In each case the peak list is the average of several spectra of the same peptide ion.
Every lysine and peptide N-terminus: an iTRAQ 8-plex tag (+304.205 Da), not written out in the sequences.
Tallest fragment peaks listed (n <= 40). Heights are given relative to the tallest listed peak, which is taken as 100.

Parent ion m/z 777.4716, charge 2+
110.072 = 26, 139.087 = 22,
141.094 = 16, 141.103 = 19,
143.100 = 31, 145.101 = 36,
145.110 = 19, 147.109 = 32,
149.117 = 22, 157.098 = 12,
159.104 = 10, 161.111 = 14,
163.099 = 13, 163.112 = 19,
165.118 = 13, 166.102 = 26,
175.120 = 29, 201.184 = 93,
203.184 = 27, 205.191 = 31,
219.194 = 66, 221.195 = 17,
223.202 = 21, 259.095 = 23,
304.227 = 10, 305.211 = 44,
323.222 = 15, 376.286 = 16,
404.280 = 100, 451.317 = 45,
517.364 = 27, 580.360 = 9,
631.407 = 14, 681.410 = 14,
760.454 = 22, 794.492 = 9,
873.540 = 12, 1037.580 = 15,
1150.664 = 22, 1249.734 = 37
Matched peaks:
* 451.317 = y1
* 580.360 = y2
* 681.410 = y3
* 794.492 = y4
* 1037.580 = y6
* 1150.664 = y7
* 404.280 = b1
* 517.364 = b2
* 631.407 = b3
* 760.454 = b4
* 873.540 = b5
* 376.286 = a1
* 305.211 = whole tag
Proposed sequence: VINELTEK
How sure: 99%
Monoisotopic mass: 1552.9286 Da
Explained intensity: 33%
Bond coverage: 7 of 7
Protein match: Shikimate kinase 1 (aroK, P0A6D7)
Residues the ladder does not order: none

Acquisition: Source organism: Escherichia coli. Note that fragmentation was by HCD.